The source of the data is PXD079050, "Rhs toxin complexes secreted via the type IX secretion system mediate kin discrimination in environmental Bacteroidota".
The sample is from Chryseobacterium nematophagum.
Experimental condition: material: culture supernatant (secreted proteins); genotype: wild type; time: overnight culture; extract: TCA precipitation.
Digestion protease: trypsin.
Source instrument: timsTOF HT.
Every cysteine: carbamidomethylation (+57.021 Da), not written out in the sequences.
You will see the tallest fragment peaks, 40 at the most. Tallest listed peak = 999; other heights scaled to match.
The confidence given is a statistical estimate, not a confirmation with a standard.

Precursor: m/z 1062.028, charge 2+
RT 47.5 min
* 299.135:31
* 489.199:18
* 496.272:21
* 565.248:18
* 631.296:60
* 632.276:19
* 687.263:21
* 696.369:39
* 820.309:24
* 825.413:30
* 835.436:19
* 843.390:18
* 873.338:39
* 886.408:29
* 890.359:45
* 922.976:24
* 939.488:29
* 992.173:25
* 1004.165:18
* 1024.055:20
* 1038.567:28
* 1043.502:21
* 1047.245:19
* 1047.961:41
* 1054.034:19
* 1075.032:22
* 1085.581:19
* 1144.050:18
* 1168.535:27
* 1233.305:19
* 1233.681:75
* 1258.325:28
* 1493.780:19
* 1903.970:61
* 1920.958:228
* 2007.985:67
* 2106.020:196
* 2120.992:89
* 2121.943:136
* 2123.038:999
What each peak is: 299.135 is b3 | 632.276 is b6 | 696.369 is y6 | 825.413 is y7 | 873.338 is b9-NH3 | 890.359 is b9 | 1168.535 is b12-NH3 | 1233.681 is y11 | 1903.970 is y18-H2O | 2123.038 is p
Possible identities:
- NSPFN[+0.9840]ANGSPVVIETVTYGR: 50%
- NSPFNAN[+0.9840]GSPVVIETVTYGR: 25%
- N[+0.9840]SPFNANGSPVVIETVTYGR: 5%
Measured neutral mass: 2122.041 Da